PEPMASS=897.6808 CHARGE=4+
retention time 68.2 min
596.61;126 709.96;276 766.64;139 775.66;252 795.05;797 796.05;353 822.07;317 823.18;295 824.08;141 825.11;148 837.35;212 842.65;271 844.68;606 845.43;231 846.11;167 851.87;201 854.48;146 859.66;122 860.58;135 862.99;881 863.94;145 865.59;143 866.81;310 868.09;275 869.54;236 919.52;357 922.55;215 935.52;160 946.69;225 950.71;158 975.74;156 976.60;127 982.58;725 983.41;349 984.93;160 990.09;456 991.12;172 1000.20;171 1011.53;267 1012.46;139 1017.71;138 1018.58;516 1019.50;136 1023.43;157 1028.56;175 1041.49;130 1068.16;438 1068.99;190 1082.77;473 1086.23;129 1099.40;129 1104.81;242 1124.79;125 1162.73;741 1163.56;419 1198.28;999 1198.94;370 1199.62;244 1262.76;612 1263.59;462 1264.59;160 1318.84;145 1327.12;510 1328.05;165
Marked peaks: 709.96 = y12^2, 795.05 = y14^2, 844.68 = y15^2, 982.58 = y17^2, 1082.77 = y19^2, 1162.73 = y20^2, 775.66 = y20^3, 1198.28 = y21^2, 1262.76 = y22^2, 1327.12 = y23^2, 990.09 = y26^3, 1104.81 = y30^3, 935.52 = b9, 950.71 = b17^2, 1000.20 = b18^2, 1028.56 = b19^2
Peptide call: FQSSAVMALQEAC(cam)EAYLVGLFEDTNLC(cam)AIHAK isolated at M+1 (possible, 50%) / FQSSAVMALQ(deam)EAC(cam)EAYLVGLFEDTNLC(cam)AIHAK (unlikely, 15%) / FQSSAVMALQEAC(cam)EAYLVGLFEDTN(deam)LC(cam)AIHAK (unlikely, 10%)

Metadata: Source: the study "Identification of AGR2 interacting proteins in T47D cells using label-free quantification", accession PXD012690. Sampled organism(s): Homo sapiens. Experimental condition: strain: T47D; material: cell lysate pull-down eluate; medium: DMEM high glucose with 10% fetal bovine serum. Proteins were subjected to digestion with trypsin. Run on LTQ Orbitrap Velos, fragmented with CID. Expect fragment mass errors of up to 0.5 m/z.